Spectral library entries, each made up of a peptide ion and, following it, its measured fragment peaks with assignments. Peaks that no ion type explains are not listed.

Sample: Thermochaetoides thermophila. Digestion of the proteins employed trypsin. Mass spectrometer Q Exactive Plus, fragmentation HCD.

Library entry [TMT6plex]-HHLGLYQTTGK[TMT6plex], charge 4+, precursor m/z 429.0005
[
moz:101.071, rel_int:31, id:Q immonium
moz:110.071, rel_int:205, id:H immonium
moz:136.075, rel_int:369, id:Y immonium
moz:143.118, rel_int:22, id:internal LG-CO
moz:171.113, rel_int:21, id:internal LG
moz:230.170, rel_int:175, id:cleaved tag
moz:252.647, rel_int:192, id:b2^2+
moz:267.676, rel_int:19, id:y3^2+
moz:284.196, rel_int:23, id:internal LGL
moz:292.129, rel_int:37, id:internal YQ
moz:309.189, rel_int:145, id:b3^2+
moz:334.176, rel_int:21, id:internal GLY
moz:337.700, rel_int:829, id:b4^2+
moz:339.233, rel_int:55, id:a1
moz:367.228, rel_int:374, id:b1
moz:376.275, rel_int:220, id:y1
moz:394.242, rel_int:536, id:b5^2+
moz:433.296, rel_int:1000, id:y2
moz:475.773, rel_int:155, id:b6^2+
moz:504.287, rel_int:362, id:b2
moz:516.333, rel_int:23, id:y3-H2O
moz:534.344, rel_int:329, id:y3
moz:539.803, rel_int:54, id:b7^2+
moz:581.321, rel_int:44, id:b8-H2O^2+
moz:617.373, rel_int:85, id:b3
moz:635.392, rel_int:107, id:y4
moz:674.393, rel_int:123, id:b4
moz:759.482, rel_int:42, id:a5
moz:787.478, rel_int:118, id:b5
moz:950.541, rel_int:31, id:b6
]
P(correct): 0.99

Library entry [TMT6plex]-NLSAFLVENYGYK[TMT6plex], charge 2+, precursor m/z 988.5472
[
moz:120.080, rel_int:103, id:F immonium
moz:136.075, rel_int:98, id:Y immonium
moz:230.169, rel_int:877, id:cleaved tag
moz:316.218, rel_int:90, id:a1
moz:344.212, rel_int:650, id:b1
moz:376.275, rel_int:581, id:y1
moz:429.302, rel_int:241, id:a2
moz:457.296, rel_int:451, id:b2
moz:516.333, rel_int:61, id:a3
moz:539.338, rel_int:254, id:y2
moz:544.328, rel_int:631, id:b3
moz:587.368, rel_int:87, id:a4
moz:596.359, rel_int:636, id:y3
moz:615.365, rel_int:531, id:b4
moz:734.439, rel_int:181, id:a5
moz:759.422, rel_int:364, id:y4
moz:762.433, rel_int:1000, id:b5
moz:847.523, rel_int:105, id:a6
moz:856.439, rel_int:81, id:y5-NH3
moz:873.464, rel_int:542, id:y5
moz:875.518, rel_int:882, id:b6
moz:974.586, rel_int:552, id:b7
moz:979.538, rel_int:323, id:parent-H2O^2+
moz:980.037, rel_int:695, id:parent-NH3^2+
moz:984.494, rel_int:94, id:y6-H2O
moz:1002.506, rel_int:673, id:y6
moz:1101.575, rel_int:531, id:y7
moz:1103.627, rel_int:322, id:b8
moz:1214.659, rel_int:332, id:y8
moz:1217.667, rel_int:224, id:b9
moz:1361.730, rel_int:230, id:y9
moz:1380.732, rel_int:101, id:b10
moz:1432.763, rel_int:208, id:y10
moz:1437.746, rel_int:107, id:b11
moz:1502.775, rel_int:53, id:y11-NH3
moz:1519.799, rel_int:305, id:y11
moz:1600.815, rel_int:64, id:b12
moz:1632.875, rel_int:70, id:y12
]
P(correct): 0.99